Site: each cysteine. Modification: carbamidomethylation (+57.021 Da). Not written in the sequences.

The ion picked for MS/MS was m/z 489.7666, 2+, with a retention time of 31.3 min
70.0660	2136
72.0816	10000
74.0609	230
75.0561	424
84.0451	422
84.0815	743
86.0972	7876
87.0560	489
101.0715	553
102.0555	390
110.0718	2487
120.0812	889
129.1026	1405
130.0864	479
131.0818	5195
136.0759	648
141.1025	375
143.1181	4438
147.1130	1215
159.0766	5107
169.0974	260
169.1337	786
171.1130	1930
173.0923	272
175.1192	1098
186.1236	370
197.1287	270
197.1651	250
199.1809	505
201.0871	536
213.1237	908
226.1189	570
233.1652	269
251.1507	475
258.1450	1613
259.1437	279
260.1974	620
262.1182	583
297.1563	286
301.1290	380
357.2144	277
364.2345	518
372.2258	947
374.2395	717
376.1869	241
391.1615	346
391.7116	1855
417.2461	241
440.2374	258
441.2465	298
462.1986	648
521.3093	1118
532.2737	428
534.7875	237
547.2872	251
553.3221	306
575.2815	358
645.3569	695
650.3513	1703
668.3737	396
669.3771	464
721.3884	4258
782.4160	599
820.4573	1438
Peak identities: 72.0816 is imm(V); 84.0451 is imm(E-H2O); 84.0815 is imm(K-NH3); 86.0972 is imm(L/I); 87.0560 is imm(N); 102.0555 is imm(E); 120.0812 is imm(F); 129.1026 is y1-H2O; 130.0864 is y1-NH3; 131.0818 is a2; 143.1181 is AV-CO internal; 147.1130 is y1; 159.0766 is b2; 171.1130 is AV internal; 173.0923 is AE-CO internal; 201.0871 is AE internal; 258.1450 is b3; 259.1437 is b3 iso1; 260.1974 is y2; 262.1182 is FN internal; 357.2144 is y3-NH3; 374.2395 is y3; 391.1615 is EFN internal; 462.1986 is AEFN internal; 521.3093 is y4; 650.3513 is y5; 721.3884 is y6; 820.4573 is y7
Proposed peptide: SAVAEFNIK
Estimated confidence: confident, 99%
Explained intensity: 72%; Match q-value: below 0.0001; Protein match: Ribonucleoside hydrolase (rihB, A0A6L9JLJ7); Residues: 162-170; Observed mass: 977.519 Da; Residues the ladder does not order: S1-A2

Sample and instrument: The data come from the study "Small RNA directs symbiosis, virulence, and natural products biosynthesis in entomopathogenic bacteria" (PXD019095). Sample source (organism): Photorhabdus laumondii. The digesting enzyme was trypsin. Instrument | Q Exactive.